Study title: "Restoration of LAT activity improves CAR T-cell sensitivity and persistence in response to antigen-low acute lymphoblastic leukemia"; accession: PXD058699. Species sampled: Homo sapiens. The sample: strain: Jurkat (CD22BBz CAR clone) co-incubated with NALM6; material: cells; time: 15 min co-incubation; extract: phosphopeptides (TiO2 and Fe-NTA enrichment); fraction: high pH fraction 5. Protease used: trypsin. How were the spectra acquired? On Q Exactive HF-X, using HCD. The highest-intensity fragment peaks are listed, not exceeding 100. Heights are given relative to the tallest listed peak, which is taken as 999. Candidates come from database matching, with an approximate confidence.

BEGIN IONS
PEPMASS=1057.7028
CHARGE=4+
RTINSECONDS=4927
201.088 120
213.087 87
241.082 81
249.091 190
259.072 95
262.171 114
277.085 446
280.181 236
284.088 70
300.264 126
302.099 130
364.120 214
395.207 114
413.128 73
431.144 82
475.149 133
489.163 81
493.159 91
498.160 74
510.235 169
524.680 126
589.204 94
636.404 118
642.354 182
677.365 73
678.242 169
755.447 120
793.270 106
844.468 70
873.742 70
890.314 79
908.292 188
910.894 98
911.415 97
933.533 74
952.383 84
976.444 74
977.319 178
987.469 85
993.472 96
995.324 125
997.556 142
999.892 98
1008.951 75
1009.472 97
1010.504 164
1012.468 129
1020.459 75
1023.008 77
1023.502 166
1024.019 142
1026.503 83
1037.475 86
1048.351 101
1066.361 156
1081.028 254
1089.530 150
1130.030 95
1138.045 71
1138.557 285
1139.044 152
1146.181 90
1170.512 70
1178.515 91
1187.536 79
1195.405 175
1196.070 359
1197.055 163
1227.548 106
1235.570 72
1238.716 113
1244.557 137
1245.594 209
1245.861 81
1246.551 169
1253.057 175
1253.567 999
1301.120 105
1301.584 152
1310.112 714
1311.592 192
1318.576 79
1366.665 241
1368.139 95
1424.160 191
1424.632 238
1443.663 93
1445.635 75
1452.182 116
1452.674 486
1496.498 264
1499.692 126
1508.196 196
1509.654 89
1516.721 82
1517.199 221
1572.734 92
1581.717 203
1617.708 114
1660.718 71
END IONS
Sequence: M[+15.9949]ESEGGADDSAEEGDLLDDDDNEDR[+6.0201]GDDQLELIK[+4.0251]DDEK[+4.0251]
Confidence: very high
Formula: C159[13C]6H249[2H]8N45O82S | Monoisotopic mass: 4226.7748 Da | Mass error: +1.7 ppm | Intensity explained: 64% | Organism: Homo sapiens | Neutral mass: 4226.782 Da | Residues whose order the peaks leave open: M1-E2, G5-A7, N22-D24, R25-D27, Q29-L30, E31-L32, E37-K38
Peak labels: 1253.567 (y21^2), 1310.112 (y22^2), 1452.674 (y25^2), 277.085 (b2), 1196.070 (y20^2), 1138.557 (y19^2), 1496.498 (b15), 1081.028 (y18^2), 1366.665 (y23^2), 280.181 (y2), 1517.199 (y26^2), 364.120 (b3), 1581.717 (y27^2), 1508.196 (y26-H2O^2), 1424.160 (y24^2), 249.091 (a2), 908.292 (b9), 642.354 (y5), 977.319 (b10-H2O), 1195.405 (b12), 510.235 (y4), 678.242 (b7), 1023.502 (y17^2), 1066.361 (b11), 1301.584 (y22-NH3^2), 997.556 (y8), 1244.557 (y21-H2O^2), 475.149 (b4-H2O), 302.099 (internal-ADD), 995.324 (b10), 755.447 (y6), 201.088 (internal-AE), 262.171 (y2-H2O), 395.207 (y3), 1238.716 (y10), 793.270 (b8), 1301.120 (y22-H2O^2), 1048.351 (b11-H2O), 259.072 (b2-H2O), 1130.030 (y19-NH3^2), 1443.663 (y25-H2O^2), 1572.734 (y27-H2O^2), 493.159 (b4), 213.087 (b2-CH4SO), 431.144 (internal-EEGD), 1187.536 (y20-NH3^2), 677.365 (y11^2), 873.742 (y22^3), 844.468 (y14^2)